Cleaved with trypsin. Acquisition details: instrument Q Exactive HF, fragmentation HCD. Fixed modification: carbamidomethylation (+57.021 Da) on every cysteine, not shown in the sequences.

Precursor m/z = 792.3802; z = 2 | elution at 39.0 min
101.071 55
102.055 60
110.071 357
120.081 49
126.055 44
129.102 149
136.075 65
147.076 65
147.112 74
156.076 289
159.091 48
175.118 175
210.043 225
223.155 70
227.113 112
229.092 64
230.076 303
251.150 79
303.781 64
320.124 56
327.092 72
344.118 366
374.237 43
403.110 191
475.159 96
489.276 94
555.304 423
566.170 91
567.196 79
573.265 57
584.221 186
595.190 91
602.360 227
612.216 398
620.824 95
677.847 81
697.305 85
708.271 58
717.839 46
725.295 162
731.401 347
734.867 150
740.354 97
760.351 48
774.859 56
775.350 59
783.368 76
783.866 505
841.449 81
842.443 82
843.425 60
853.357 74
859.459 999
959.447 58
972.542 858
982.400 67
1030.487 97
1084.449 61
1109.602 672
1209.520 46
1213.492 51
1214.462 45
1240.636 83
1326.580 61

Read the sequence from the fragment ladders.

The precursor has m/z 792.3802 and charge 2+, which gives a neutral mass of 1582.746 Da.

y series, read from the C-terminus, starting from water plus a proton (19.018):
y1 175.118: +156.100 = R
y ion 489.276: +314.158 = a gap that could be K + W
y ion 602.360: +113.084 = L/I
y ion 731.401: +129.041 = E
y ion 859.459: +128.058 = Q
y ion 972.542: +113.083 = L/I
y ion 1109.602: +137.060 = H
y ion 1240.636: +131.034 = M
MH+ - last y ion: 343.12 = residues not identified by this step

b series (read from the N-terminus; start 1.007, a proton):
b2 230.076: +229.069 = a gap that could be D + N
b3 344.118: +114.042 = N
b4 475.159: +131.041 = M
b5 612.216: +137.057 = H
b6 725.295: +113.079 = L/I
b7 853.357: +128.062 = Q
b8 982.400: +129.043 = E
b10 1209.520: +227.120 = a gap that could be A + R, or L/I + N, or Q + V
From the last b ion to the whole peptide (MH+, less water): 356.22 = residues not identified by this step

From b 1209.520, y 489.276 and the neutral mass: 114.04 = N
From b 1209.520, y 175.118 and the neutral mass: 200.12 = a gap that could be L/I + S, or T + V

Putting the steps together: {229.069}NMHLQELN{200.12}R. This is not a full sequence. Mass does not tell L from I, so L stands for either.

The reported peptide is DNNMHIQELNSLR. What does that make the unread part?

229.069 Da is DN, whose residues add up to 229.070.
200.12 Da is SL, whose residues add up to 200.116.
The peptide's calculated mass is 1582.752 Da.

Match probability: 0.99
Peak assignments:
- y1, 175.12
- y4, 489.28
- y5, 602.36
- y6, 731.40
- y7, 859.46
- y8, 972.54
- y9, 1109.60
- y9(2+), 555.30
- y10, 1240.64
- y10(2+), 620.82
- y11(2+), 677.85
- y12(2+), 734.87
- b2, 230.08
- b3, 344.12
- b4, 475.16
- b5, 612.22
- b6, 725.30
- b7, 853.36
- b8, 982.40
- b10, 1209.52
- y7-H2O, 841.45
- b3-NH3, 327.09
- b5-NH3, 595.19
- b6-NH3, 708.27
- a5, 584.22
- a6, 697.31
- parent-H2O(2+), 783.37
- parent-NH3(2+), 783.87
- internal HI-CO, 223.16
- internal NN, 229.09
- internal HI, 251.15
- imm Q, 101.07
- imm E, 102.06
- imm H, 110.07